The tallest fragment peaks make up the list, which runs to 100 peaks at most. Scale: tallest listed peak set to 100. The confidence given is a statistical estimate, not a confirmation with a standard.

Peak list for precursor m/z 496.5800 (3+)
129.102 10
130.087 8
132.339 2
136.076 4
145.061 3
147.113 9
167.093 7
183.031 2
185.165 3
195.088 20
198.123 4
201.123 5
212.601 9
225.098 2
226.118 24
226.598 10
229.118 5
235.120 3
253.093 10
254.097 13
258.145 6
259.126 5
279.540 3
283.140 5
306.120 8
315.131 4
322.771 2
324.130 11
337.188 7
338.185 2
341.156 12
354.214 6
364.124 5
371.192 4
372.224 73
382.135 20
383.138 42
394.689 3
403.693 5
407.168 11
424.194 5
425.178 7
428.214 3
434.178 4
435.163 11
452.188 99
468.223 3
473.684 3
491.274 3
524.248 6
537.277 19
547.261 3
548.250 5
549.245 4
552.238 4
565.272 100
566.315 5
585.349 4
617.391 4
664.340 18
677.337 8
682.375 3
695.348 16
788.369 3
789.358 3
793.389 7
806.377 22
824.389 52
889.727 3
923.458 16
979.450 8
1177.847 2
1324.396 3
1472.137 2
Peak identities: 147.113 [y1], 372.224 [y3], 695.348 [y6], 824.389 [y7], 923.458 [y8], 195.088 [b2], 324.130 [b3], 452.188 [b4], 226.598 [b4++], 565.272 [b5], 283.140 [b5++], 664.340 [b6], 793.389 [b7], 979.450 [b9], 129.102 [y1-H2O], 130.087 [y1-NH3], 258.145 [y2-NH3], 354.214 [y3-H2O], 491.274 [y4-H2O], 677.337 [y6-H2O], 806.377 [y7-H2O], 403.693 [y7-H2O++], 306.120 [b3-H2O], 434.178 [b4-H2O], 435.163 [b4-NH3], 547.261 [b5-H2O], 548.250 [b5-NH3], 167.093 [a2], 424.194 [a4], 537.277 [a5], 198.123 [internal PQ-CO], 201.123 [internal VE-CO], 226.118 [internal PQ], 229.118 [internal VE], 235.120 [internal HP], 315.131 [internal GEQ], 371.192 [internal EQL], 428.214 [internal GEQL]
Match: HGEQLVEEGHPQK
Match probability: 0.99
Other contenders: none found
Mods: none | Calculated mass: 1486.7165 Da | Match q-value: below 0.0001

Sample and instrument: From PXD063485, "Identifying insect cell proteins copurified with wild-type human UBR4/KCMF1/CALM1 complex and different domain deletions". organism=Trichoplusia ni. Proteolysis: trypsin. Acquisition: HCD on Orbitrap Exploris 480.